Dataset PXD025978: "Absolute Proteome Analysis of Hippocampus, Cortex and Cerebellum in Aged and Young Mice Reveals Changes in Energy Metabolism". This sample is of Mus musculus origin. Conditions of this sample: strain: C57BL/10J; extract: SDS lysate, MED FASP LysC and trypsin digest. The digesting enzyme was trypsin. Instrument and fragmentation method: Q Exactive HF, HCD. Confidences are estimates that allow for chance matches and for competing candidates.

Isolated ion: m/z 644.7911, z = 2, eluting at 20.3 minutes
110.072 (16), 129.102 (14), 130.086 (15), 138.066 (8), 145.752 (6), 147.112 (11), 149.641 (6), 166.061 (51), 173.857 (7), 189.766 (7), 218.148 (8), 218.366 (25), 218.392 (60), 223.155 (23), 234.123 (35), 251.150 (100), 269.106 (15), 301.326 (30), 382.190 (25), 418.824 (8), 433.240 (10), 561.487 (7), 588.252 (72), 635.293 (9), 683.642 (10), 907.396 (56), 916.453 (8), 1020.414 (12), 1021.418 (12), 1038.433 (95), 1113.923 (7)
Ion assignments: 147.11 y1; 218.15 y2; 433.24 y4; 907.40 y9; 1038.43 y10; 588.25 y11++; 251.15 b2; 382.19 b3; 129.10 y1-H2O; 130.09 y1-NH3; 1020.41 y10-H2O; 1021.42 y10-NH3; 223.16 a2; 269.11 internal HM; 110.07 Imm-H
Peptide: IHMGNCAENTAK [almost certain]
Modifications: none
Matched intensity: 63%
Cleavages seen: 6 of 11
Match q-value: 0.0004
From protein: Acetyl-CoA acetyltransferase, mitochondrial (Acat1, Q8QZT1)
Position in protein: 188-199
Taxon: Mus musculus
Neutral mass: 1287.568 Da
Order not fixed by the main ion series: G4-E8, N9-T10